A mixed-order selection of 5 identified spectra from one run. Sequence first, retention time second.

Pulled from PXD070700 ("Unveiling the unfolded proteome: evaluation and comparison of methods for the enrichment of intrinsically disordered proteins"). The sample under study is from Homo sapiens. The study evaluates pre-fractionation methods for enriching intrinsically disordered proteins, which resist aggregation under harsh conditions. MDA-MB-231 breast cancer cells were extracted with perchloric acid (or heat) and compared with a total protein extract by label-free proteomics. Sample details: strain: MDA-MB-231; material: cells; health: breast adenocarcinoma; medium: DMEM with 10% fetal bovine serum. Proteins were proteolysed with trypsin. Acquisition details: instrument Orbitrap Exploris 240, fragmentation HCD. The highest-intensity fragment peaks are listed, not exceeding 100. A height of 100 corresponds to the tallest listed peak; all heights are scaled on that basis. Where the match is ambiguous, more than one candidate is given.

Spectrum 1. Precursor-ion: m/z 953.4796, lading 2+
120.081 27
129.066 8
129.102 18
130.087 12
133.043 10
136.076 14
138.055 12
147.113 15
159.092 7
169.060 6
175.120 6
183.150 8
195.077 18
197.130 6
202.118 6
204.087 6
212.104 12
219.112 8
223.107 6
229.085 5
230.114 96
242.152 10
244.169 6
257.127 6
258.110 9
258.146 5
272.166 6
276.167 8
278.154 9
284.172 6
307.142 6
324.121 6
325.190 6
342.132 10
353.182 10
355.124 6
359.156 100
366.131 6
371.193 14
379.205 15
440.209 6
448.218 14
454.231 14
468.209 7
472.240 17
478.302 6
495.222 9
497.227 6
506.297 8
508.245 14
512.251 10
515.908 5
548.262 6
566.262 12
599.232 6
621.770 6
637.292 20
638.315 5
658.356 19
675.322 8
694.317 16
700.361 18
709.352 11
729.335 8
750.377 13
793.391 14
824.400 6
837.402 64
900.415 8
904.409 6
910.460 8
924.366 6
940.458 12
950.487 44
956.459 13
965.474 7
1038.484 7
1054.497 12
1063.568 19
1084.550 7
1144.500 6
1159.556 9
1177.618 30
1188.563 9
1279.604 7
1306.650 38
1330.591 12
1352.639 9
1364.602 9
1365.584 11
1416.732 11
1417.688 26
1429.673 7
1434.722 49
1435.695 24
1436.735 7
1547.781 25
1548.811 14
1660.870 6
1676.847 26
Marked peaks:
- y1 +K, 147.113
- y2 +M, 278.154
- y3 +T, 379.205
- y4 +E, 508.245
- y5 +E, 637.292
- y6 +L, 750.377
- y7 +S, 837.402
- y8 +L, 950.487
- y9 +L, 1063.568
- y10 +N, 1177.618
- y11 +E, 1306.650
- y12 +Q, 1434.722
- y13 +I, 1547.781
- y14 +E, 1676.847
- b2 +TQ, 230.114
- b3 +E, 359.156
- b4 +I, 472.240
- b6 +QE, 729.335
- b8 +NL, 956.459
- y1-H2O, 129.102
- y1-NH3, 130.087
- y12-H2O, 1416.732
- y12-NH3, 1417.688
- y12-NH3^2, 709.352
- b2-H2O, 212.104
- b3-NH3, 342.132
- b4-H2O, 454.231
- a2, 202.118
- internal IQ, 242.152
- internal QE, 258.110
- internal QEI-H2O, 353.182
- internal QEI, 371.193
Likeliest peptide: TQEIQENLLSLEETMK, probability 99%
Eluted at 49.2 min

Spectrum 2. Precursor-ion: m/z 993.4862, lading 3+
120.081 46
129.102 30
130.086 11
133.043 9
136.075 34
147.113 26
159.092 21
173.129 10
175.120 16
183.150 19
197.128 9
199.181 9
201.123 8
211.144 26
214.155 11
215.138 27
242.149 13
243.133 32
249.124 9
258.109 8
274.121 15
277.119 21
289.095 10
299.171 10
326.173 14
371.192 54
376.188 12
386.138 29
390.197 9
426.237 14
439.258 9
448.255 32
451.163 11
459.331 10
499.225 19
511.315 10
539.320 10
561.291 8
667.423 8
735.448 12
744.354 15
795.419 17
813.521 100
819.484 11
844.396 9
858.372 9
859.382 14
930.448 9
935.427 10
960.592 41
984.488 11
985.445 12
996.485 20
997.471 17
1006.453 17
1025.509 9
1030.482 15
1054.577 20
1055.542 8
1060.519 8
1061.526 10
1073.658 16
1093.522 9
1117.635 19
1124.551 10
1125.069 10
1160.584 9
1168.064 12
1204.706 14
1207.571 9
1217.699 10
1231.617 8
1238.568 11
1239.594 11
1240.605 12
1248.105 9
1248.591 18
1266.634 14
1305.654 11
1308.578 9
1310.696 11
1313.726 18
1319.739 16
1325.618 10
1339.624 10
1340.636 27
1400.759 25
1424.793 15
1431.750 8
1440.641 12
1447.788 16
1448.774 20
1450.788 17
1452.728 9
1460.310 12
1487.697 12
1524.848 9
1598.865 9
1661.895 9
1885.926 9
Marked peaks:
- y1 +K, 147.113
- y4 +ALK, 459.331
- y8, 813.521
- y9 +F, 960.592
- y10 +L, 1073.658
- y11 +M, 1204.706
- y12 +D, 1319.739
- y13 +M, 1450.788
- y16 +C(cam)QF, 1885.926
- y18^2 +AY, 1060.519
- y20^2 +GA, 1124.551
- y21^2 +S, 1168.064
- y22^2 +C(cam), 1248.105
- b2 +IE, 243.133
- b3 +Q, 371.192
- b8, 859.382
- b9 +A, 930.448
- y1-H2O, 129.102
- y1-NH3, 130.086
- y22-NH3^2, 1239.594
- a2, 215.138
- internal PGSIA, 426.237
- internal PGSIAL, 539.320
- immonium F, 120.081
- immonium C(cam), 133.043
- immonium Y, 136.075
Likeliest peptide: IEQLC(cam)SGAAYC(cam)QFMDMLFPGSIALKK, probability 99%
Eluted at 65.2 min

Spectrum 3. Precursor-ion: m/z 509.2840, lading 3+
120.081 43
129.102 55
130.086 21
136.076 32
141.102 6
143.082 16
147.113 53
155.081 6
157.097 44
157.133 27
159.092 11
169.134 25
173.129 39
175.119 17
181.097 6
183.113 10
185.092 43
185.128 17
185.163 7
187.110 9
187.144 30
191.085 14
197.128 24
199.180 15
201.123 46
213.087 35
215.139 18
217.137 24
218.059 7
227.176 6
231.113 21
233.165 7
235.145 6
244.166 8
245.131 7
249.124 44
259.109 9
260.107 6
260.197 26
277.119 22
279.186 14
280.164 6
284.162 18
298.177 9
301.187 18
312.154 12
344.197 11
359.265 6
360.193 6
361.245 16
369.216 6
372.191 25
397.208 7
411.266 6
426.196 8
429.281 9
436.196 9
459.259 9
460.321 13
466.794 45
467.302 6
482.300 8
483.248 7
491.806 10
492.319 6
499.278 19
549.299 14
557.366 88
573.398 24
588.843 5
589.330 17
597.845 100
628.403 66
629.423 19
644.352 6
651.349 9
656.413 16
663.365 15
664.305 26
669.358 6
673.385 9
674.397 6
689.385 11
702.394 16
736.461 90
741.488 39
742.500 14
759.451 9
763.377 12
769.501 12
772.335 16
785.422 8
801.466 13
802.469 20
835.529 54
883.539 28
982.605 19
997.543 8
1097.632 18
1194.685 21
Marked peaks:
- y1 +K, 147.113
- y2 +P, 244.166
- y3 +G, 301.187
- y4 +K, 429.281
- y6 +NL, 656.413
- y7 +L, 769.501
- y8 +N, 883.539
- y9 +V, 982.605
- y9^2, 491.806
- y10 +D, 1097.632
- y11 +P, 1194.685
- y11^2, 597.845
- y12^2 +M, 663.365
- b2 +IS, 201.123
- y1-H2O, 129.102
- y1-NH3, 130.086
- y3-NH3, 284.162
- y11-H2O^2, 588.843
- y11-NH3^2, 589.330
- b2-H2O, 183.113
- a2, 173.129
- internal PDV, 312.154
- internal PDVN, 426.196
Likeliest peptide: ISMPDVNLNLKGPK, probability 99%
Eluted at 37.1 min

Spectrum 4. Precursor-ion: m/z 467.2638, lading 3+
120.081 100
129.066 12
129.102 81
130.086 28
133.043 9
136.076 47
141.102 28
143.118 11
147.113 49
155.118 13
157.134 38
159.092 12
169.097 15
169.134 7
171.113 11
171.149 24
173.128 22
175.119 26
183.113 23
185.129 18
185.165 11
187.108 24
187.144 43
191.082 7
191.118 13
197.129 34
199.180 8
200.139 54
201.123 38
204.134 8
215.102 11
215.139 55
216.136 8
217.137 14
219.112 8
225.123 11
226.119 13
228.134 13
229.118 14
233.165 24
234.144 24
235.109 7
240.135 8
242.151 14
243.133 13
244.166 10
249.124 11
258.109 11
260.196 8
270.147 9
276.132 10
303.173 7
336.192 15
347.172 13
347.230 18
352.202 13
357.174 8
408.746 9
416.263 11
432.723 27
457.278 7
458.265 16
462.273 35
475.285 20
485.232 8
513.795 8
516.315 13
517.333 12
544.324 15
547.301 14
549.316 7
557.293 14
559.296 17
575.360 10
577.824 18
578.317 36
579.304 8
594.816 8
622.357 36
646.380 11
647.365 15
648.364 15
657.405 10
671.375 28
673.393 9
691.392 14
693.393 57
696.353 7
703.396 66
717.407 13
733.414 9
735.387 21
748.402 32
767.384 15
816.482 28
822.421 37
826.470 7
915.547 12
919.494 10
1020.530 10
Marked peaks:
- y1 +K, 147.113
- y2 +L, 260.196
- y4 +EK, 517.333
- y5 +E, 646.380
- y6 +G, 703.396
- y6^2, 352.202
- y7 +L, 816.482
- y7^2, 408.746
- y8 +V, 915.547
- b2 +NL, 228.134
- b4 +QE, 485.232
- y1-H2O, 129.102
- y1-NH3, 130.086
- y9-H2O^2, 513.795
- y10-H2O^2, 577.824
- y10-NH3^2, 578.317
- a2, 200.139
Likeliest peptide: NLQEVLGEEKLK, probability 99%
Eluted at 30.5 min

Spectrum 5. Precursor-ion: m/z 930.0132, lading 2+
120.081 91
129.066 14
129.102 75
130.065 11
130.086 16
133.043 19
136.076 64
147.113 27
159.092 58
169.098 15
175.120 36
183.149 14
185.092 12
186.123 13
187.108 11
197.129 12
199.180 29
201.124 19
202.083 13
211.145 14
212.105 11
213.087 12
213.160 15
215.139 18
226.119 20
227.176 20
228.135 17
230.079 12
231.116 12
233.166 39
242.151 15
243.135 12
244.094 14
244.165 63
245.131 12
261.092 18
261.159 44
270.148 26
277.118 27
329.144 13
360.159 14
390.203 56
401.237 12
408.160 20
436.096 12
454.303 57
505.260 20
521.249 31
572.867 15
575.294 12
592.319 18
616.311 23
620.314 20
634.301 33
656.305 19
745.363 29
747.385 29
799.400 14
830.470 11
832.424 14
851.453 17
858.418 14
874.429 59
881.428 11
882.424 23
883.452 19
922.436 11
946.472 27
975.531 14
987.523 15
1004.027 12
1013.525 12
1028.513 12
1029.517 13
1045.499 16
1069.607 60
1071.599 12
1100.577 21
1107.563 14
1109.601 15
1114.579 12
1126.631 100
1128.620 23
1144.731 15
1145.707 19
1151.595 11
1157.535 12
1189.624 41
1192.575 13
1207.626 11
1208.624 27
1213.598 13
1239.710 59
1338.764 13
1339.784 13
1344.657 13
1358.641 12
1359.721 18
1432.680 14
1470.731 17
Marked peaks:
- y1 +K, 147.113
- y2 +P, 244.165
- y4 +PL, 454.303
- y7 +YNV, 830.470
- y10 +PAA, 1069.607
- y11 +G, 1126.631
- y12 +L, 1239.710
- y13 +V, 1338.764
- b2 +LF, 261.159
- b3 +E, 390.203
- b4 +M, 521.249
- b5 +V, 620.314
- y1-H2O, 129.102
- y1-NH3, 130.086
- y11-NH3, 1109.601
- a2, 233.166
- a5, 592.319
- internal GPA, 226.119
- internal EMV, 360.159
- internal FEM, 408.160
- internal PAAYNV, 616.311
- immonium F, 120.081
- immonium Y, 136.076
Likeliest peptide: LFEMVLGPAAYNVPLPK, probability 99%
Eluted at 61.5 min